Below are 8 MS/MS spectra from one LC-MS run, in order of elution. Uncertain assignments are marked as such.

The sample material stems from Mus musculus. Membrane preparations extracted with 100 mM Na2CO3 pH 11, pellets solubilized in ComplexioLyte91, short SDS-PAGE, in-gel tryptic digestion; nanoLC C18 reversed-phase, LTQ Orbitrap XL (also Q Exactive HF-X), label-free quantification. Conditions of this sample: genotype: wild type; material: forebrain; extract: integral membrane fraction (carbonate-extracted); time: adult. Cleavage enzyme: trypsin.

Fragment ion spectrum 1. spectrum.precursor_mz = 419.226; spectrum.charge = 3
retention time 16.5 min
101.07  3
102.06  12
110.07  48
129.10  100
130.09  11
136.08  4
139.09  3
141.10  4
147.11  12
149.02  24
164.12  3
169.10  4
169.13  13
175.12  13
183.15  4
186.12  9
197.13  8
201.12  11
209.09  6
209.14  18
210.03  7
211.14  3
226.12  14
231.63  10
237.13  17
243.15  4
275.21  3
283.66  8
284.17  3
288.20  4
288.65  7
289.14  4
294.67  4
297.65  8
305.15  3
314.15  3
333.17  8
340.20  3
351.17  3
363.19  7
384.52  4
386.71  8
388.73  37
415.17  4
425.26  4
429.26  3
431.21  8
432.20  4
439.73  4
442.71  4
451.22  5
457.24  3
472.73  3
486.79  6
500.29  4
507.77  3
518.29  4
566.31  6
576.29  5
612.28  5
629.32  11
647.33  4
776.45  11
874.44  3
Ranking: no confident match
Observed mass: 1254.656 Da

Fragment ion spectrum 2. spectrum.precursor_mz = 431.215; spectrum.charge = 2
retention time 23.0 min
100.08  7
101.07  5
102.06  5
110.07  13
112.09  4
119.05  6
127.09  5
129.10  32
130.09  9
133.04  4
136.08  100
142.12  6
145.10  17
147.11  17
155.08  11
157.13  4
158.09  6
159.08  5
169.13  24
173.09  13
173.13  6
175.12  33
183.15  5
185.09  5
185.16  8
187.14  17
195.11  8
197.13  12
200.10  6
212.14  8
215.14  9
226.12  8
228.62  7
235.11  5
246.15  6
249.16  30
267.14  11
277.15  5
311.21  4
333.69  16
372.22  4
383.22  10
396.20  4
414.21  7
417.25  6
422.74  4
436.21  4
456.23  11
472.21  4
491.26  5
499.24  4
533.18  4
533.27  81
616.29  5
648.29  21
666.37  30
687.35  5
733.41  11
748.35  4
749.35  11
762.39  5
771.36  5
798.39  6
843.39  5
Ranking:
  LPC[+57.0215]TGASR | low
Observed mass: 860.415 Da
Assigned peaks: 112.09: Imm-R-NH3, 133.04: Imm-C(cam), 158.09: y1-NH3, 175.12: y1, 183.15: a2, 472.21: b4, 491.26: y5, 748.35: y7

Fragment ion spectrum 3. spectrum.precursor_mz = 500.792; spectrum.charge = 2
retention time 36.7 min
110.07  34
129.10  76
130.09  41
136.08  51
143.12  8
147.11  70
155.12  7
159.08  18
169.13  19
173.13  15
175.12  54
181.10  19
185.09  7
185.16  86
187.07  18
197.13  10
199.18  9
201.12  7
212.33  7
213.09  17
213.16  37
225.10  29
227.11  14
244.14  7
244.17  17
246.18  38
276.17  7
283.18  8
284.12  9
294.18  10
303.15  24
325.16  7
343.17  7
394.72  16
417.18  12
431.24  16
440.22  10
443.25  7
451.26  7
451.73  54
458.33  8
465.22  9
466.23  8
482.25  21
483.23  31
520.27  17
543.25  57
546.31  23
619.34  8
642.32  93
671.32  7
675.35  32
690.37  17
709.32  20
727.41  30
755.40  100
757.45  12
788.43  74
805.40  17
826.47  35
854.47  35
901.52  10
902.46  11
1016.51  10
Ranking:
  SRPSDVIVK | moderate
Observed mass: 999.569 Da
Assigned peaks: 129.10: y1-H2O, 130.09: y1-NH3, 147.11: y1, 227.11: b2-NH3, 244.14: b2, 246.18: y2, 458.33: y4, 543.25: b5, 642.32: b6, 727.41: a7, 755.40: b7, 757.45: y7, 826.47: a8, 854.47: b8

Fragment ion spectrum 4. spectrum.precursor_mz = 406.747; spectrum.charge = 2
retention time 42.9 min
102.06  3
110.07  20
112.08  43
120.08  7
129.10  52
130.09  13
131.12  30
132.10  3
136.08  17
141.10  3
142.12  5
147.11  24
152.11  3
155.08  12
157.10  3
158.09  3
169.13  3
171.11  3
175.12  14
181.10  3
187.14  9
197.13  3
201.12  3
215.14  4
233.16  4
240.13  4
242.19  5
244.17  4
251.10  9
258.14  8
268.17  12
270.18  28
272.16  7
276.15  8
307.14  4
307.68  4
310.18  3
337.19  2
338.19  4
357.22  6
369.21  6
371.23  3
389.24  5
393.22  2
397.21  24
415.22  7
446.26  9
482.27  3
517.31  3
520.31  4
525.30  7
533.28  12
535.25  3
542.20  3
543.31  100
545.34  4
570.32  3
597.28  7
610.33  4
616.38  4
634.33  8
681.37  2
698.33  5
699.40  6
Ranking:
  VPQVELK | low
Observed mass: 811.479 Da
Assigned peaks: 102.06: Imm-E, 129.10: y1-H2O, 130.09: y1-NH3, 147.11: y1, 169.13: a2, 197.13: b2, 242.19: y2-H2O, 357.22: y6^2, 371.23: y3-H2O, 389.24: y3, 616.38: y5

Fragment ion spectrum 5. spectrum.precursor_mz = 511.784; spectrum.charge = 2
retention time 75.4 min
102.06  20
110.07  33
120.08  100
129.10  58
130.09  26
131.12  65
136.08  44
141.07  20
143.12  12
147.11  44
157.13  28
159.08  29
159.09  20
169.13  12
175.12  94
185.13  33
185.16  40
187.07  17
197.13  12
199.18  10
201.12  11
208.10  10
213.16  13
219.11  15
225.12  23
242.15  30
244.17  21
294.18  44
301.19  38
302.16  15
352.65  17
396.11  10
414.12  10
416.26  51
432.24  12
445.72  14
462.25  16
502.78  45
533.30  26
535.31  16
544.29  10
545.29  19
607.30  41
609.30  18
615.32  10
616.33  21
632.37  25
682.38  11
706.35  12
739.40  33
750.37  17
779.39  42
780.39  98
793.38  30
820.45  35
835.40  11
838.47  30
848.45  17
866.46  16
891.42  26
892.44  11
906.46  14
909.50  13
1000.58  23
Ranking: not identified
Observed mass: 1021.553 Da

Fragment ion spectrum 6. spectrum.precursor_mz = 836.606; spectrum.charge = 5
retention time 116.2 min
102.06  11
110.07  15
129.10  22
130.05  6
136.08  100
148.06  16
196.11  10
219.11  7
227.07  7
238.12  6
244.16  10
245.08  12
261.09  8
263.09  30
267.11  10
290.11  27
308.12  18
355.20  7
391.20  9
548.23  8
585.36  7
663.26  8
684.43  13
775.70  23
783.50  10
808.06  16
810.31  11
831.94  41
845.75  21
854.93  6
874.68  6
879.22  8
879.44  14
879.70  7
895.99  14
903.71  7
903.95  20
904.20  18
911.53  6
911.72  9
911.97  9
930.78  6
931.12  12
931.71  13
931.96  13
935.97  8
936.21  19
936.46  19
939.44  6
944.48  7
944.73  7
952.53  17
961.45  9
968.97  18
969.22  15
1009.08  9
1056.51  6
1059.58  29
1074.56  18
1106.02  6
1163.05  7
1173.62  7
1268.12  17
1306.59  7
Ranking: no reliable match
Observed mass: 4177.994 Da

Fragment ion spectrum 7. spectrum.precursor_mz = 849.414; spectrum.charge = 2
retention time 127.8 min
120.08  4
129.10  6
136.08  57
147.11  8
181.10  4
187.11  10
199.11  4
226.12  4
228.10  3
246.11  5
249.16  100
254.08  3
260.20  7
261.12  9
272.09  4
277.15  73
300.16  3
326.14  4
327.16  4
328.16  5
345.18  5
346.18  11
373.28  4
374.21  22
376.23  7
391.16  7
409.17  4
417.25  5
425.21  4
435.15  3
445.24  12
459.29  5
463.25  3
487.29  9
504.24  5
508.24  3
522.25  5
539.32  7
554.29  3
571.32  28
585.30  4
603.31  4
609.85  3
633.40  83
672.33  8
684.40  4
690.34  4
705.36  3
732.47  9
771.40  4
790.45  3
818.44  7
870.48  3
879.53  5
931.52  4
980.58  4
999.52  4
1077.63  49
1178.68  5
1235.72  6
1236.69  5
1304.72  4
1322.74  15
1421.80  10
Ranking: unknown
Observed mass: 1696.813 Da

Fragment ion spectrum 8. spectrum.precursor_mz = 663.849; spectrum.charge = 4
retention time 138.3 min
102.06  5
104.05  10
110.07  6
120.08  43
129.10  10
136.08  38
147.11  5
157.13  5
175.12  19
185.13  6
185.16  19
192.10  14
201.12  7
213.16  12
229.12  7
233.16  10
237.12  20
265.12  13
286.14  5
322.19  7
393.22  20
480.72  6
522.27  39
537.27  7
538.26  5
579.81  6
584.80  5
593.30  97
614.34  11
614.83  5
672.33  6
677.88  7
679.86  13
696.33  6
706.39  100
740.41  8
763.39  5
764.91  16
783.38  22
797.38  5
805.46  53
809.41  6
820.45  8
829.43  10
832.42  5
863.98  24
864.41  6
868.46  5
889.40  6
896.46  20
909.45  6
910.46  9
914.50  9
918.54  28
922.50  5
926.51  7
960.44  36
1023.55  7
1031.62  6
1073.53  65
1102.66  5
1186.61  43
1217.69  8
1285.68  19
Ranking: unassigned
Observed mass: 2651.367 Da
Seems to contain ions of: YTSALTHDAILVIAEAFR/3 at m/z 664.36, with 175.12: y1, 265.12: b2, 322.19: y2, 393.22: y3, 522.27: y4, 593.30: y5, 706.39: y6, 805.46: y7, 889.40: b8, 918.54: y8, 960.44: b9, 1031.62: y9, 1073.53: b10, 1102.66: y10, 1186.61: b11, 1217.69: y11, 1285.68: b12